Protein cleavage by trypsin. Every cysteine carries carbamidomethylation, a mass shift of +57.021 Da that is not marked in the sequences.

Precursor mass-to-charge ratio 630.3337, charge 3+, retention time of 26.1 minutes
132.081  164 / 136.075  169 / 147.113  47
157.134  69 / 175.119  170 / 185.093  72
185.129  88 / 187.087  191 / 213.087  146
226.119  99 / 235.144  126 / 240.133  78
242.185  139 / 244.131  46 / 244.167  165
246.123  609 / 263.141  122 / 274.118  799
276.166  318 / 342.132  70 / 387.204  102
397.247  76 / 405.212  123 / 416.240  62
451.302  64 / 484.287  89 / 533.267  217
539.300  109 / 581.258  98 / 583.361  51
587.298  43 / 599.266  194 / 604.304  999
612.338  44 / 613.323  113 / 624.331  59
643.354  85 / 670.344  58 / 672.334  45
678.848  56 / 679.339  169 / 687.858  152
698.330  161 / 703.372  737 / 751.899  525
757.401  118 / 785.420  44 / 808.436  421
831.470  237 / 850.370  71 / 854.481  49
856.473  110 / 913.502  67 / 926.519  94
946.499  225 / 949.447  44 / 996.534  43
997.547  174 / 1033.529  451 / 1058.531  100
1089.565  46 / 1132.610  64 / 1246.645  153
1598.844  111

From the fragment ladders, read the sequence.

Given a precursor m/z of 630.3337 and a charge of 3+, the neutral mass equals 1887.979 Da.

From the C-terminus, the y series, with water plus one proton (19.018) as its origin:
y1 175.119: +156.101 = R
y2 276.166: +101.047 = T
y3 405.212: +129.046 = E
y4 533.267: +128.055 = Q
y5 604.304: +71.037 = A
y6 703.372: +99.068 = V
y7 831.470: +128.098 = K
y8 946.499: +115.029 = D
y9 1033.529: +87.030 = S
y10 1132.610: +99.081 = V
y11 1246.645: +114.035 = N
Difference between MH+ and the last y ion: 642.34 = residues left unassigned

Stepping through the b ions from the N-terminus, beginning from a proton (1.007):
b2 274.118: +273.111 = a gap that may be C(+57.02) + L/I, or S + W (this step gives no order)
b3 387.204: +113.086 = L/I
b5 643.354: +256.150 = a gap that may be K + Q (this step gives no order)
b6 757.401: +114.047 = N
b7 856.473: +99.072 = V
b9 1058.531: +202.058 = a gap that may be A + M, or D + S (this step gives no order)

These steps get as far as {273.111}L{256.150}NVSDKVAQETR, leaving the gaps open. Any L could be I.

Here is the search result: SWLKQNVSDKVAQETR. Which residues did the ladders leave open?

SW weighs 273.111, for the gap of 273.111.
KQ weighs 256.154, for the gap of 256.150.
Its calculated mass is 1887.980 Da, and the precursor gives 1887.979.

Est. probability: 0.99
Labelled peaks:
y1 175.12
int. LK 242.19
int. DK 244.13
a2 246.12
b2 274.12
y2 276.17
b3 387.20
y3 405.21
y7++ 416.24
int. LKQN 484.29
y4 533.27
y14+++ 539.30
y5 604.30
precursor-H2O+++ 624.33
b5 643.35
b12-NH3++ 670.34
y12-H2O++ 678.85
y12-NH3++ 679.34
y12++ 687.86
y6 703.37
y13++ 751.90
b6 757.40
y14++ 808.44
y7 831.47
b7 856.47
y8 946.50
y9 1033.53
b9 1058.53
y10 1132.61
y11 1246.65
y14-NH3 1598.84